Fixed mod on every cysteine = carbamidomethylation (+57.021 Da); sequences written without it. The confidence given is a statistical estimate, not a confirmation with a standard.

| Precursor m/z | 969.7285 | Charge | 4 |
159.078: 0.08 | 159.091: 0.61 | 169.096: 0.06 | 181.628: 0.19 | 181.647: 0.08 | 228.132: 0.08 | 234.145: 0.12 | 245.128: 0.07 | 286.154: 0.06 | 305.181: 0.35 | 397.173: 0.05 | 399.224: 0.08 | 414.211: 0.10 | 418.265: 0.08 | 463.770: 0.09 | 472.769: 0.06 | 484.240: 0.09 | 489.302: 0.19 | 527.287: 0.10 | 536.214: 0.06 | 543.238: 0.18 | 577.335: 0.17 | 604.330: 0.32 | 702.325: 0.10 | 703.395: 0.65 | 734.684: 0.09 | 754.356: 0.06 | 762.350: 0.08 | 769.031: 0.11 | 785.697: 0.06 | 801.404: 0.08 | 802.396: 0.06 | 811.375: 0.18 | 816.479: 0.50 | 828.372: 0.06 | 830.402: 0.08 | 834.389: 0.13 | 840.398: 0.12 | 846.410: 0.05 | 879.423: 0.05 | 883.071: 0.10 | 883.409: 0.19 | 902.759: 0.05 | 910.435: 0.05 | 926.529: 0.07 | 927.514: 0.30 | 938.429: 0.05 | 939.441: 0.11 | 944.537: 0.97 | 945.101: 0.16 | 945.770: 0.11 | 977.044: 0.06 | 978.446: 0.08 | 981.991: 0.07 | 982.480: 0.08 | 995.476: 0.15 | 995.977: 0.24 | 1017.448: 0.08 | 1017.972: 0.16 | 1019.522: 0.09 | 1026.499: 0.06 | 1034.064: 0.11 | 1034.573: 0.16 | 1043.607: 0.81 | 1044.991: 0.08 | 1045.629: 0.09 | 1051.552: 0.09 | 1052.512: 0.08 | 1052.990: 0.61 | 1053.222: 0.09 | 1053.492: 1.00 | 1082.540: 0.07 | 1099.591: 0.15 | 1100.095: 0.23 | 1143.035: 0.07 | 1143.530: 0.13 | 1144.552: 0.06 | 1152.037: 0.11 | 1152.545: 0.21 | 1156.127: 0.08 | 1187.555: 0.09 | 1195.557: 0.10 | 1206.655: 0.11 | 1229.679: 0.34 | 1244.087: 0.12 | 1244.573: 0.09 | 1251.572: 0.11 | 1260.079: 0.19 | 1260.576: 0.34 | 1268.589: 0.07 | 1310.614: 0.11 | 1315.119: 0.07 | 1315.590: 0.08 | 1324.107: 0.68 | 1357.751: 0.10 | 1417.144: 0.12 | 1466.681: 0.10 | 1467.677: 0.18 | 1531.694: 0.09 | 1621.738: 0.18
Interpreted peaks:
int TG	159.08
imm. W	159.09
b2	169.10
int VQ	228.13
y2	234.15
int WV	286.15
y3	305.18
int IVDA	399.22
int QWV	414.21
y4	418.27
y9-H2O++	463.77
y9++	472.77
int PEGSI	484.24
y5	489.30
int PTSEQ	543.24
y6	604.33
b20+++	702.33
y7	703.40
b21+++	734.68
b8	801.40
b15++	811.38
y8	816.48
b24+++	840.40
b25+++	883.07
b25+++ M+1	883.41
b17++	910.44
y9-H2O	926.53
y9-NH3	927.51
y9	944.54
b26+++	945.10
b19++	995.48
b19++ M+1	995.98
y10	1043.61
b10	1051.55
b20++	1052.99
b20++ M+1	1053.49
b22-H2O++	1143.04
b22-NH3++	1143.53
b22++	1152.04
b22++ M+1	1152.55
b23++	1195.56
y11	1229.68
b24-NH3++	1251.57
b24++	1260.08
b24++ M+1	1260.58
b25-NH3++	1315.59
b25++	1324.11
y12	1357.75
b26++	1417.14
b27++	1466.68
b15	1621.74
Likeliest peptide: APEGSIFVLHSCAHN(+0.98)PTGLDPTSEQWVQIVDAIASK 55%
Precursor neutral mass: 3874.885 Da

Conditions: The analysed material came from Saccharomyces cerevisiae. The proteins had been digested by trypsin. Spectra were recorded on Orbitrap Eclipse using HCD fragmentation.